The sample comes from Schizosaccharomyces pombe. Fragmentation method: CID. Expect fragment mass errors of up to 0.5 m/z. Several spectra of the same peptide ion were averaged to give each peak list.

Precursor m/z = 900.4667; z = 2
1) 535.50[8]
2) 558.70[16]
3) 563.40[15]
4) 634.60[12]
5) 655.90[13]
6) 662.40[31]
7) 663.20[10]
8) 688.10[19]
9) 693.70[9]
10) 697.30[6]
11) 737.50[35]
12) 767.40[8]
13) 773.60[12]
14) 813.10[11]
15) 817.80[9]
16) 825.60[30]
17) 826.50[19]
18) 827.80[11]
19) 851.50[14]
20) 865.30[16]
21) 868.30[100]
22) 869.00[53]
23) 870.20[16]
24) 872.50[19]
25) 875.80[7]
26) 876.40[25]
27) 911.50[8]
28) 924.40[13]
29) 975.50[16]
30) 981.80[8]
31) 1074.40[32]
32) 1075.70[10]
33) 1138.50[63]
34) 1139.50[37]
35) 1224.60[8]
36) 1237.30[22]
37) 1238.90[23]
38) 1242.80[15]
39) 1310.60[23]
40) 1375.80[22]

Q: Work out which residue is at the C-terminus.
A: The residue is lysine (K).

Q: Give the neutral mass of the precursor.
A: 1798.919 Da [(m/z − 1.00728) × 2].

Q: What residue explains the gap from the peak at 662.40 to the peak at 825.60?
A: The interval measures 163.20 and matches tyrosine (Y), residue mass 163.06.

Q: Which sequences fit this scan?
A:
1. LNVVHVYVGNM(ox)PQWK [99%]

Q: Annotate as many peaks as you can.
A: 563.40 b5, 662.40 b6, 688.10 y11++, 737.50 y12++, 825.60 b7, 826.50 b7 13C, 876.40 y7, 924.40 b8, 975.50 y8, 981.80 b9, 1138.50 y9, 1139.50 y9 13C, 1224.60 b11-H2O, 1242.80 b11

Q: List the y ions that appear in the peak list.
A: y7, y8, y9, y11 and y12.

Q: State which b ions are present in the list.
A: b5, b6, b7, b8, b9 and b11.